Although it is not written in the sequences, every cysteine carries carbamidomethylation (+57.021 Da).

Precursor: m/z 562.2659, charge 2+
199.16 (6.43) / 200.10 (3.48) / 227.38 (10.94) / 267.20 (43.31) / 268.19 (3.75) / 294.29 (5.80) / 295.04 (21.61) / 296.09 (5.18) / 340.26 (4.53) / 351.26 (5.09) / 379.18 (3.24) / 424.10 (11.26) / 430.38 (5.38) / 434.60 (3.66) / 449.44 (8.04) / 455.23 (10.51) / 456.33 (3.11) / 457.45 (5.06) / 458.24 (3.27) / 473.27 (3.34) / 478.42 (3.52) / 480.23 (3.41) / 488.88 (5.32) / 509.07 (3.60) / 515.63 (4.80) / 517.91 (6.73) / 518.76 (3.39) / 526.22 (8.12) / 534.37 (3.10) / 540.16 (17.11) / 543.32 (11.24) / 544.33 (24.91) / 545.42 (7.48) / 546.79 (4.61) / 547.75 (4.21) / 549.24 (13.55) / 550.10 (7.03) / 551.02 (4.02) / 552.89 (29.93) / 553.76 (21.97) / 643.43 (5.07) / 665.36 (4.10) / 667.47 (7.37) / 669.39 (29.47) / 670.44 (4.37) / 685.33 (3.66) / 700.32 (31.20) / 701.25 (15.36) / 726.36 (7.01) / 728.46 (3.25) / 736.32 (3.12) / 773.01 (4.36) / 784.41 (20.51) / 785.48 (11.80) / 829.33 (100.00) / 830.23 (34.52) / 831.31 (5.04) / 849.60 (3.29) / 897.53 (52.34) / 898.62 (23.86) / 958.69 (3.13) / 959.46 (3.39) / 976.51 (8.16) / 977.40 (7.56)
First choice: FFEGWYFK, 0.99
Elemental formula: C60H70N10O12
Monoisotopic mass: 1122.5175 Da
Cleavages seen: 4 of 7
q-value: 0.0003
Order not fixed by the main ion series: G4-F7
Identified fragments: 267.20 is a2, 295.04 is b2, 424.10 is b3, 700.32 is y5, 701.25 is y5 13C, 829.33 is y6, 976.51 is y7, 977.40 is b7

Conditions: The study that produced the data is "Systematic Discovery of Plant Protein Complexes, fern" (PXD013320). Organism of origin: Ceratopteris richardii. Conditions of this sample: run type: fraction series; material: frond extract; extract: native extract, size exclusion chromatography. Digest: trypsin. Run on Orbitrap Fusion. The fragment scans are low resolution (about ±0.5 m/z).